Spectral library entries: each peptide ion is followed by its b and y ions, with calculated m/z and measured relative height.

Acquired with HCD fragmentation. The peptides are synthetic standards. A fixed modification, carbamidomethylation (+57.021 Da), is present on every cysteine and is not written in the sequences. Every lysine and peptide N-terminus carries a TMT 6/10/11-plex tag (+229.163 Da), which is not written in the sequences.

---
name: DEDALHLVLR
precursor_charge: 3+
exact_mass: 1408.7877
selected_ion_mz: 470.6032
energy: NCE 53
mz_array: [175.119,288.203,345.197,387.271,474.240,500.355,589.267,637.414,660.304,773.388]
intensity_array: [38,7,25,12,22,17,100,3,15,3]
ion: ["y1","y2","b1","y3","b2","y4","b3","y5","b4","b5"]

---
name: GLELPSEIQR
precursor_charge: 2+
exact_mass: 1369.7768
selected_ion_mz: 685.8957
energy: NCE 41
mz_array: [175.119,287.192,303.178,365.198,400.276,416.262,529.318,545.304,632.336,642.402,729.389,739.455,826.487,842.473,955.530,971.516,1068.614,1084.600]
intensity_array: [53,29,9,1,24,26,100,3,4,73,28,3,15,28,31,9,3,5]
ion: ["y1","b1","y2","y6²⁺","b2","y3","b3","y4","y5","b4","y6","b5","b6","y7","b7","y8","b8","y9"]

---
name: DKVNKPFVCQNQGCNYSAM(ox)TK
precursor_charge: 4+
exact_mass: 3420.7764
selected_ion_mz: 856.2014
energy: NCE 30
mz_array: [312.683,345.197,348.202,351.731,376.276,401.265,424.946,458.287,473.249,477.323,506.320,539.343,592.686,624.359,635.373,636.916,673.387,685.442,695.396,702.455,716.073,735.080,758.976,782.428,788.424,801.523,808.511,826.438,880.792,888.526,909.803,915.566,945.491,952.555,1009.577,1073.606,1102.117,1182.132,1239.153,1272.824,1276.586]
intensity_array: [5,27,5,7,69,7,5,7,5,100,12,19,14,44,31,76,61,3,54,5,54,42,42,80,20,5,59,61,24,24,7,7,15,34,49,29,15,7,19,7,7]
ion: ["y3²⁺","b1","y4²⁺","b2²⁺","y1","b3²⁺","b5³⁺","b4²⁺","y6²⁺","y2","b7³⁺","b8³⁺","b9³⁺","y3","b10³⁺","b5²⁺","b11³⁺","b6²⁺","y4","b2","b12³⁺","b13³⁺","b7²⁺","y5","b14³⁺","b3","b8²⁺","b15³⁺","b16³⁺","b9²⁺","b17³⁺","b4","y6","b10²⁺","b11²⁺","b12²⁺","b13²⁺","b14²⁺","b15²⁺","b5","y9"]